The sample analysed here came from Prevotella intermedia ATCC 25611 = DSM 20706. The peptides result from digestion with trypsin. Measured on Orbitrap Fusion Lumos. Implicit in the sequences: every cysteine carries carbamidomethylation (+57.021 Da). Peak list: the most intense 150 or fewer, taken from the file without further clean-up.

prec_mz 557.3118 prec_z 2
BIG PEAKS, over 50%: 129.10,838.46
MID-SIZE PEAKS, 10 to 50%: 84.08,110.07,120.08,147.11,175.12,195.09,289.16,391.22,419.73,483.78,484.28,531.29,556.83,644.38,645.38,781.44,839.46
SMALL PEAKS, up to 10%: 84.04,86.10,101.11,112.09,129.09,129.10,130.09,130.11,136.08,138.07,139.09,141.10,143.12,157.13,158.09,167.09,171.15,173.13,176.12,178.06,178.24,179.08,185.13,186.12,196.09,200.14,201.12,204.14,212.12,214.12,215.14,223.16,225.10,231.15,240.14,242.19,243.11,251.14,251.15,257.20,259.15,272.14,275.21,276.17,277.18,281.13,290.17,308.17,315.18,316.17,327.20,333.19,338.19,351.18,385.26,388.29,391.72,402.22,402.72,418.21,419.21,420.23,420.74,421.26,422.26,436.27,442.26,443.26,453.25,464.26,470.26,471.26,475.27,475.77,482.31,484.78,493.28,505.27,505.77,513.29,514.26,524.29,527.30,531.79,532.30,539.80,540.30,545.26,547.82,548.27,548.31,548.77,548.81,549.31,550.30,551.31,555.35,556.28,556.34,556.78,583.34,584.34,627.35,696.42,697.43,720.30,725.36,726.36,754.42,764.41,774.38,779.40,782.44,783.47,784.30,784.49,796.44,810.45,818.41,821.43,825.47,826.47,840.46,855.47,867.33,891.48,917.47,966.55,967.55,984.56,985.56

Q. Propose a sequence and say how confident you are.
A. FKGHIIENR
Reliability: very strong, 99%

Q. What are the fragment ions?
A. 175.12 y1 | 289.16 y2 | 418.21 y3 | 531.29 y4 | 644.38 y5 | 781.44 y6 | 391.22 y6²⁺ | 838.46 y7 | 419.73 y7²⁺ | 966.55 y8 | 483.78 y8²⁺ | 276.17 b2 | 333.19 b3 | 470.26 b4 | 583.34 b5 | 696.42 b6 | 825.47 b7 | 158.09 y1-NH3 | 272.14 y2-NH3 | 513.29 y4-H2O | 514.26 y4-NH3 | 627.35 y5-NH3 | 764.41 y6-NH3 | 821.43 y7-NH3 | 475.27 y8-NH3²⁺ | 259.15 b2-NH3 | 315.18 b3-H2O | 316.17 b3-NH3 | 442.26 a4 | 555.35 a5 | 548.31 precursor-H2O²⁺ | 167.09 int(GH-CO) | 186.12 int(KG) | 195.09 int(GH) | 223.16 int(HI-CO) | 251.15 int(HI) | 308.17 int(GHI) | 421.26 int(GHII) | 436.27 int(KGHI) | 493.28 int(HIIE) | 84.04 imm(E-H2O) | 84.08 imm(K-NH3) | 86.10 imm(L/I) | 101.11 imm(K) | 110.07 imm(H) | 112.09 imm(R-NH3) | 120.08 imm(F) | 176.12 y1 isotope | 196.09 int(GH) isotope | 277.18 b2 isotope | 290.17 y2 isotope | 391.72 y6²⁺ isotope | 419.21 y3 isotope | 420.23 y7²⁺ isotope | 420.74 y7²⁺ 2nd isotope | 422.26 int(GHII) isotope | 443.26 a4 isotope | 471.26 b4 isotope | 475.77 y8-NH3²⁺ isotope | 484.28 y8²⁺ isotope | 484.78 y8²⁺ 2nd isotope | 532.30 y4 isotope | 548.81 precursor-H2O²⁺ isotope | 549.31 precursor-H2O²⁺ 2nd isotope | 584.34 b5 isotope | 645.38 y5 isotope | 782.44 y6 isotope | 826.47 b7 isotope | 839.46 y7 isotope | 840.46 y7 2nd isotope | 967.55 y8 isotope

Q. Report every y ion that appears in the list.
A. y1, y2, y3, y4, y5, y6, y7 and y8.

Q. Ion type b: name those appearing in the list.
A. b2, b3, b4, b5, b6 and b7.

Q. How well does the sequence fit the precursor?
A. Against the calculated m/z of 557.3118, the error is 0.0 ppm.